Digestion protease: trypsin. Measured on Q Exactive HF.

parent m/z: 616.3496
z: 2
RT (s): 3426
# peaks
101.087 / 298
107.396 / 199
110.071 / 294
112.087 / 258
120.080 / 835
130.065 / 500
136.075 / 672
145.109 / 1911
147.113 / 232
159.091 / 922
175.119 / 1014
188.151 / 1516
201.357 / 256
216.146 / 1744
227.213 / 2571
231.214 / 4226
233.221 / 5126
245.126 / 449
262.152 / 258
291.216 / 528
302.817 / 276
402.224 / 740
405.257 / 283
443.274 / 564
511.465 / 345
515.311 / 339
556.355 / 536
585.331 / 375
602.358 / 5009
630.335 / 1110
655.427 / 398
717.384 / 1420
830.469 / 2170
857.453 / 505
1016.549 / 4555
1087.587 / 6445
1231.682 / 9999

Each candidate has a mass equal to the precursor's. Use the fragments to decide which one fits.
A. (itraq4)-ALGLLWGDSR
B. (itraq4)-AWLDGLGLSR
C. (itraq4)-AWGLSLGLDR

(itraq4)-AWLDGLGLSR, candidate B. The number of matched b and y ions is 4 for A, 11 for B and 5 for C.

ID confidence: 99%
Ions assigned: y1 +R (175.119), y2 +S (262.152), y6 (602.358), y7 +D (717.384), y8 +L (830.469), y9 +W (1016.549), b1 +(itraq4)-A (216.146), b2 +W (402.224), b3 +L (515.311), b4 +D (630.335), b7 +GLG (857.453), y2-NH3 (245.126), y6-NH3 (585.331), a1 (188.151), precursor (1231.682), Imm-R-NH3 (112.087), Imm-W (159.091), whole tag (145.109)